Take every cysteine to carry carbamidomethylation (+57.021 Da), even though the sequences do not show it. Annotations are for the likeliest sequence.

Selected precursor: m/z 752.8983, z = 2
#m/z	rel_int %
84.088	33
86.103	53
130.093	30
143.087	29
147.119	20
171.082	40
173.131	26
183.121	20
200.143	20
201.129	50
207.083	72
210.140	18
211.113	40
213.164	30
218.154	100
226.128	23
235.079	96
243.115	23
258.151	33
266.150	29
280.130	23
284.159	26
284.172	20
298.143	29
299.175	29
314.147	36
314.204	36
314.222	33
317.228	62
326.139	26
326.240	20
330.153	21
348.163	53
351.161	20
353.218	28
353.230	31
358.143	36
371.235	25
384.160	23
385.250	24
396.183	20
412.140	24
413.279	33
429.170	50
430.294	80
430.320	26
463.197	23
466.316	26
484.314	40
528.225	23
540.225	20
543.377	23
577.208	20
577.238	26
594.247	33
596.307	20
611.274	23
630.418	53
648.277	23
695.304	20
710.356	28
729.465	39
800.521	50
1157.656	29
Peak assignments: 147.119: y1; 200.143: y2-18; 201.129: y2-17; 207.083: a2; 218.154: y2; 235.079: b2; 258.151: AVS internal; 284.159: b3-64; 299.175: QAV internal; 314.147: NQA internal; 314.204: SIL internal; 317.228: y3; 330.153: b3-18; 348.163: b3; 358.143: DNQ internal; 371.235: AVSI internal; 413.279: y4-17; 429.170: DNQA internal; 430.294: y4; 463.197: b4; 543.377: y5; 577.238: b5; 630.418: y6; 729.465: y7; 800.521: y8; 1157.656: y11
Likeliest peptide: M(ox)SLDNQAVSILVAK 99%
Modifications: oxidation on M1; Monoisotopic mass: 1503.7967 Da; Order not shown by the fragments: M1-S2

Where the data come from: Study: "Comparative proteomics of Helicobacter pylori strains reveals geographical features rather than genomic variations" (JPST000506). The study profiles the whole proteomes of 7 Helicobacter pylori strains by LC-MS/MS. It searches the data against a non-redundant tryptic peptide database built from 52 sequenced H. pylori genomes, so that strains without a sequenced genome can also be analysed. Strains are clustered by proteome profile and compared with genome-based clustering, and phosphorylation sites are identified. Sample conditions: organism: Helicobacter pylori. The peptides result from digestion with trypsin.